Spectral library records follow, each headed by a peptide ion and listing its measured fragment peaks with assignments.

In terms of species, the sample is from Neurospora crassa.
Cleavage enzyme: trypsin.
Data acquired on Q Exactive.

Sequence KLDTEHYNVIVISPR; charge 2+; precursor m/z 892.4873
{129.1020, 100};{897.5500, 97} [y(8)];{1060.6150, 95} [y(9)];
{1197.6710, 81} [y(10)];{359.2030, 58} [y(3)];{110.0710, 53} [immonium H];
{684.4390, 50} [y(6)];{175.1190, 49} [y(1)];{571.3540, 47} [y(5)];
{272.1720, 38} [y(2)];{255.1450, 34} [y(2)-NH3];{472.2870, 34} [y(4)];
{783.5110, 31} [y(7)];{1427.7640, 25} [y(12)];{1326.7150, 24} [y(11)];
{771.8980, 24} [y(13)++];{724.3620, 24} [b(6)];{696.3710, 23} [a(6)];
{357.2150, 21} [b(3)];{883.9870, 19};{887.4190, 19} [b(7)];
{478.2780, 18};{875.4700, 18};{599.3440, 18} [y(10)++];
{1542.7889, 17} [y(13)];{828.4420, 16} [y(14)++];{342.1790, 16} [y(3)-NH3];
{136.0750, 14} [immonium Y];{483.1840, 10} [int(DTEH)];{1100.5420, 9} [b(9)];
{587.3040, 9} [b(5)];{874.4760, 9};{201.0870, 9};
{983.4460, 9};{301.1300, 9} [int(HY)];{230.1500, 9};
{330.1680, 8} [int(LDT)];{120.0810, 8};{440.2520, 8} [b(4)-H2O];
{869.4110, 8} [b(7)-H2O]
Probability: 99%